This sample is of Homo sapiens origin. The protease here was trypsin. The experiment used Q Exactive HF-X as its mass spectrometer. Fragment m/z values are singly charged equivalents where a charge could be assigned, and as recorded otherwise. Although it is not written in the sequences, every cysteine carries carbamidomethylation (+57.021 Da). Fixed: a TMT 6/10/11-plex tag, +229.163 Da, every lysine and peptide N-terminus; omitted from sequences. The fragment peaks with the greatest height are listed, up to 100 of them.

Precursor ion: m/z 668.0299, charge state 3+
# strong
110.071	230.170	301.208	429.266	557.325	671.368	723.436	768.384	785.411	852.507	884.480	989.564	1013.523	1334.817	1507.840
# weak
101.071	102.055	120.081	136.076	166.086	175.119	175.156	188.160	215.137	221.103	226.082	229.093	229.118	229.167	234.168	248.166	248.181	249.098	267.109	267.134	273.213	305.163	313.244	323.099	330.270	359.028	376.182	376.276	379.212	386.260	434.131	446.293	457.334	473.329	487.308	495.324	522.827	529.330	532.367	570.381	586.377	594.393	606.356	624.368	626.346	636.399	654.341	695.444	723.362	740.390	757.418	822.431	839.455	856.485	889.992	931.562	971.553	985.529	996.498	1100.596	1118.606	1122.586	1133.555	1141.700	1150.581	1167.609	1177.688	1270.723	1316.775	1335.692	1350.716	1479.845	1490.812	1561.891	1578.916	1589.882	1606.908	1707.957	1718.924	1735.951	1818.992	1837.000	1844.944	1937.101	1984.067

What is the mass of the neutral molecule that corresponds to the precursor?
From (m/z − 1.00728) × 3 we get 2001.068 Da.

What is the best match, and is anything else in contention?
AQQNNVEHKVETF (prob. 99%)

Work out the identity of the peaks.
imm. Q: 101.071
imm. E: 102.055
imm. H: 110.071
imm. F: 120.081
y1: 166.086
internal NN: 229.093
internal VE: 229.118
cleaved tag: 230.170
internal EH-18: 249.098
internal EH: 267.109
y2: 267.134
a1: 273.213
b1: 301.208
b2: 429.266
internal KV: 457.334
internal HK: 495.324
a3: 529.330
b3: 557.325
internal KVE: 586.377
internal HKV: 594.393
internal EHK-18: 606.356
internal EHK: 624.368
b4-17: 654.341
b4: 671.368
internal VEHK: 723.436
a5: 757.418
b5-17: 768.384
b5: 785.411
y5: 852.507
a6: 856.485
b6: 884.480
y6-18: 971.553
a7: 985.529
y6: 989.564
b7-17: 996.498
b7: 1013.523
y7-18: 1100.596
y7: 1118.606
a8: 1122.586
b8-17: 1133.555
b8: 1150.581
a9: 1479.845
b9-17: 1490.812
b9: 1507.840
a10: 1578.916
b10-17: 1589.882
b10: 1606.908
a11: 1707.957
b11-17: 1718.924
b11: 1735.951
b12-18: 1818.992
b12: 1837.000

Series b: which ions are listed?
b1, b2, b3, b4, b5, b6, b7, b8, b9, b10, b11 and b12.

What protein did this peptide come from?
Small ribosomal subunit protein eS7 (RPS7, P62081), residues 161 to 173.

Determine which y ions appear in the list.
y1, y2, y5, y6 and y7.

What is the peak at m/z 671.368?
m/z 671.368 is labelled b4, which refers to the first 4 residues (AQQN), charge 1+.